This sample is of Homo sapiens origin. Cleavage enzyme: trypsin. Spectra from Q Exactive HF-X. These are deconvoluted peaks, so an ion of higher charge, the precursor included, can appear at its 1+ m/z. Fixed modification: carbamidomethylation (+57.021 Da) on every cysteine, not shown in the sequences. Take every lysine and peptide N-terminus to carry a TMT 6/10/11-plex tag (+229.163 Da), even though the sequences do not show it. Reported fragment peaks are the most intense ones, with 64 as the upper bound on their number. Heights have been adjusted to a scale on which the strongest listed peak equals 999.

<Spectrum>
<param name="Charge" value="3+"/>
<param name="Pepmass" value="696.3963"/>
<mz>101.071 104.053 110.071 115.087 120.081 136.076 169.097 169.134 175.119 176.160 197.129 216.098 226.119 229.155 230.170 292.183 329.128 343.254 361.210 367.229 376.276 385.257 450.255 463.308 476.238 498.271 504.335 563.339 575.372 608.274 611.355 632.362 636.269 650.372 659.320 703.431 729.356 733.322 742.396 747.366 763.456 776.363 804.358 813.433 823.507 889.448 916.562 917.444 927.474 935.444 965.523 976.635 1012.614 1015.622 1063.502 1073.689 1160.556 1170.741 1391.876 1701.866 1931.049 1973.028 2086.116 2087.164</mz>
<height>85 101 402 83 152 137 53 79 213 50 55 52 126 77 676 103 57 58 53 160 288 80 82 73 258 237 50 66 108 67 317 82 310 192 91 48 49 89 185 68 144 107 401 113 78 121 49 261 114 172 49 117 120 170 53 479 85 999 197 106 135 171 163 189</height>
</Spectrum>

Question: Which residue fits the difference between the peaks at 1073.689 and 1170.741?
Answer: The step is 97.052; proline (P) has residue mass 97.053 and matches it.

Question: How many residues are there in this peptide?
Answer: Residue count: 12.

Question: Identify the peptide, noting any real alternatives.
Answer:
* MDCPALPPGWKK (secure)

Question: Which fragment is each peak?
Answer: 376.276 (y1), 976.635 (y4), 1073.689 (y5), 1170.741 (y6), 361.210 (b1), 476.238 (b2), 636.269 (b3), 733.322 (b4), 804.358 (b5), 917.444 (b6), 608.274 (a3), 776.363 (a5), 889.448 (a6), 2087.164 (prec), 329.128 (internal-CPA), 104.053 (imm M), 230.170 (cleaved tag)